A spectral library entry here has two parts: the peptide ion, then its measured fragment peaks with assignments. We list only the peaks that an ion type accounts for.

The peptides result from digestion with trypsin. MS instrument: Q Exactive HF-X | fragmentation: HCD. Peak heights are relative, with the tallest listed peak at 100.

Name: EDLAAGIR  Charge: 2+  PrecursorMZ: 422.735
102.057	31	a1+
158.095	10	y1-NH3+
175.121	34	y1+
217.085	10	a2+
227.069	19	b2-H2O+
245.080	26	b2+
300.159	32	internal DLA
340.155	33	b3-H2O+
345.229	53	y3+
411.190	12	b4-H2O+
416.267	100	y4+
487.305	91	y5+
600.391	29	y6+
715.412	28	y7+
Confidence in the match: near certain, 99%

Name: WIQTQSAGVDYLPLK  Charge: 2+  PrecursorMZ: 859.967
101.073	31	immonium Q
129.104	35	y1-H2O+
136.077	14	immonium Y
147.115	28	y1+
159.093	40	immonium W
272.179	100	a2+
300.174	35	b2+
357.254	98	y3+
428.235	23	b3+
470.340	18	y4+
701.384	28	y13-H2O++
748.435	15	y6+
904.531	32	y8+
975.565	20	y9+
1062.597	42	y10+
1291.707	34	y12+
1402.742	15	y13-NH3+
1419.772	20	y13+
Confidence in the match: near certain, 99%

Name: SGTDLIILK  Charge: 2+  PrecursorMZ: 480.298
117.067	39	a2+
129.104	55	y1-H2O+
130.088	46	y1-NH3+
145.063	60	b2+
147.115	100	y1+
159.078	10	internal GT
189.089	7	internal TD-CO
199.074	16	internal TD-H2O
199.183	17	internal LI-CO
201.127	9	internal DL-CO
217.084	16	internal TD
218.116	7	a3+
227.178	20	internal LI
228.101	8	b3-H2O+
229.121	8	internal DL
242.189	10	y2-H2O+
246.112	19	b3+
260.200	77	y2+
312.161	8	internal TDL-H2O
330.170	17	internal TDL
340.265	12	internal LII
342.206	28	internal DLI
343.130	13	b4-H2O+
361.138	9	b4+
373.285	57	y3+
387.193	7	internal GTDL
399.266	23	y7-H2O++
427.776	77	y8-H2O++
443.257	14	internal TDLI
455.292	16	internal DLII
456.213	20	b5-H2O+
471.293	39	prec-H2O++
474.225	10	b5+
486.371	41	y4+
569.300	28	b6-H2O+
599.456	54	y5+
682.386	17	b7-H2O+
714.485	70	y6+
815.534	33	y7+
872.557	20	y8+
Confidence in the match: near certain, 99%

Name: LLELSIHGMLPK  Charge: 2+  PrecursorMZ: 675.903
104.054	100	immonium M
129.104	14	y1-H2O+
130.088	10	y1-NH3+
147.115	20	y1+
199.183	14	a2+
227.178	10	b2+
244.168	10	y2+
356.222	5	b3+
682.378	4	y6+
882.494	5	y8+
1124.623	4	y10+
Confidence in the match: near certain, 99%

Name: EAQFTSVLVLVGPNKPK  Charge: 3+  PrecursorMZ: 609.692
101.073	49	immonium Q
102.057	14	a1+
120.082	40	immonium F
129.104	18	y1-H2O+
147.115	14	y1+
155.083	43	internal GP
173.094	32	a2+
183.079	40	b2-H2O+
185.167	15	internal VL-CO
187.110	16	internal SV
200.106	26	internal AQ
201.090	10	b2+
213.163	15	internal VL
244.169	23	y2+
300.196	12	internal SVL
311.139	93	b3-H2O+
320.696	10	y6++
329.149	10	b3+
340.202	13	internal PNK
370.231	9	y7++
397.226	15	internal GPNK
399.265	9	internal SVLV
401.245	10	internal TSVL
532.850	15	y10++
582.387	9	y11++
583.363	31	y5+
625.903	26	y12++
640.386	100	y6+
676.430	40	y13++
739.455	64	y7+
749.962	35	y14++
805.486	12	y15-NH3++
852.539	59	y8+
951.612	37	y9+
1064.693	24	y10+
Confidence in the match: near certain, 99%